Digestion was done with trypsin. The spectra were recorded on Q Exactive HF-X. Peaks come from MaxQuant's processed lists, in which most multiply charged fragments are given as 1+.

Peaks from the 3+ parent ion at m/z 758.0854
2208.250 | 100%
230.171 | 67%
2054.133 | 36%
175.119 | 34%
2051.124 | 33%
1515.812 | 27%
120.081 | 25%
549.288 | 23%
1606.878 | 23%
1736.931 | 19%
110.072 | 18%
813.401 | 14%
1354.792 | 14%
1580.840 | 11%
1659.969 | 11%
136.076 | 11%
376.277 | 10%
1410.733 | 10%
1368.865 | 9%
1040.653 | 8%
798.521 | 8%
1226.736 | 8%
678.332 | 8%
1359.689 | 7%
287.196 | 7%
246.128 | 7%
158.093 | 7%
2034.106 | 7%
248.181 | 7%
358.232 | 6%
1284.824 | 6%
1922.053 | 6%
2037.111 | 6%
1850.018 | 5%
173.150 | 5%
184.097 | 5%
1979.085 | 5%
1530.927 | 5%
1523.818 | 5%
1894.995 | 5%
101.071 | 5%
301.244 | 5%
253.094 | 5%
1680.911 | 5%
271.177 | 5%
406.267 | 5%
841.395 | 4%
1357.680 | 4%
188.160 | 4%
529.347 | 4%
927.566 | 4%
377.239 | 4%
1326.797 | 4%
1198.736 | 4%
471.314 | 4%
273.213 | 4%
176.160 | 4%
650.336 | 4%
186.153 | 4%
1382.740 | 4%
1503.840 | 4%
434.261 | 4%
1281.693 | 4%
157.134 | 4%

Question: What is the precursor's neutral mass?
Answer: 2271.234 Da [(m/z − 1.00728) × 3].

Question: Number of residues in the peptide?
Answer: Residue count: 16.

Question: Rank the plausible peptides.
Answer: (+229.16)-GFDEYM(+15.99)K(+229.16)ELGVGIALR (confidence 0.99)

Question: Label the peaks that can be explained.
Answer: F immonium (120.081), Y immonium (136.076), y1-NH3 (158.093), y1 (175.119), intact tag (230.171), y2-NH3 (271.177), b1 (287.196), a2 (406.267), b2 (434.261), y5 (529.347), b3 (549.288), a4 (650.336), b4 (678.332), y8 (798.521), a5 (813.401), b5 (841.395), y9 (927.566), b7-CH4SO (1281.693), y10 (1284.824), b8-CH4SO (1410.733), b9-CH4SO (1523.818), y12-CH4SO (1530.927), b10-CH4SO (1580.840), y13-CH4SO (1659.969), b12-CH4SO (1736.931), b13-CH4SO (1850.018), y15-CH4SO (1922.053)

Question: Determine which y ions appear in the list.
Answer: y1, y5, y8, y9 and y10.